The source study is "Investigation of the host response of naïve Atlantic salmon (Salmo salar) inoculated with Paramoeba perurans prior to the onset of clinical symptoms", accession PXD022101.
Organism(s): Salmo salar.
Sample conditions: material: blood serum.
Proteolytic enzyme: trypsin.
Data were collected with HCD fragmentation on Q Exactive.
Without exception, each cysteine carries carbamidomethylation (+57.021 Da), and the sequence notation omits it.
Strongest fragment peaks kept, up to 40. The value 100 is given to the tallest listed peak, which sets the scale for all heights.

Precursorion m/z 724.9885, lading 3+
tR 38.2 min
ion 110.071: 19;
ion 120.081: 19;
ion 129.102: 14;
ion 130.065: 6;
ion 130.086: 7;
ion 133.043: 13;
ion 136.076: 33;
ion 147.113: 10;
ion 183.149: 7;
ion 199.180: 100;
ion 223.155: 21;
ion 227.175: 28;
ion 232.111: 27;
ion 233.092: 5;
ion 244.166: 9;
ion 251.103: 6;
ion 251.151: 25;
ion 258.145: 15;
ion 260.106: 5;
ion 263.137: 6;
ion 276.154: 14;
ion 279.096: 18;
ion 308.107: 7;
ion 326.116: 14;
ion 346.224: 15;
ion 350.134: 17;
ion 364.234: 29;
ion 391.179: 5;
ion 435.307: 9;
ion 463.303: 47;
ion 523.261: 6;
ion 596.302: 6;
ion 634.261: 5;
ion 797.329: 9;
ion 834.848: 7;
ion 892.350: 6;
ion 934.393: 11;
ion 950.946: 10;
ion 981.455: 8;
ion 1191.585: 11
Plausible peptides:
1) LIYDAFCENLHYNEDEK - 99%
Molecular formula: C96H137N23O33S | Calculated monoisotopic mass: 2171.9470 Da | Error: -1.5 ppm | Intensity explained: 65% | Bond coverage: 9 of 16 | Source protein: Complement component C8 alpha chain (c8a, A0A1S3LZ65) | Organism: Salmo salar | Measured neutral mass: 2171.944 Da
Annotated peaks: 199.180 [a2]; 136.076 [Y immonium]; 227.175 [b2]; 251.151 [internal LH]; 223.155 [internal LH-CO]; 120.081 [F immonium]; 110.071 [H immonium]; 279.096 [internal YD]; 350.134 [internal YDA]; 258.145 [y2-H2O]; 129.102 [y1-H2O]; 276.154 [y2]; 133.043 [C(cam) immonium]; 934.393 [y7]; 147.113 [y1]; 797.329 [y6]; 130.086 [y1-NH3]; 834.848 [y13^2]; 308.107 [internal FC]; 892.350 [y14^2]; 251.103 [internal YD-CO]; 634.261 [y5]; 391.179 [y3]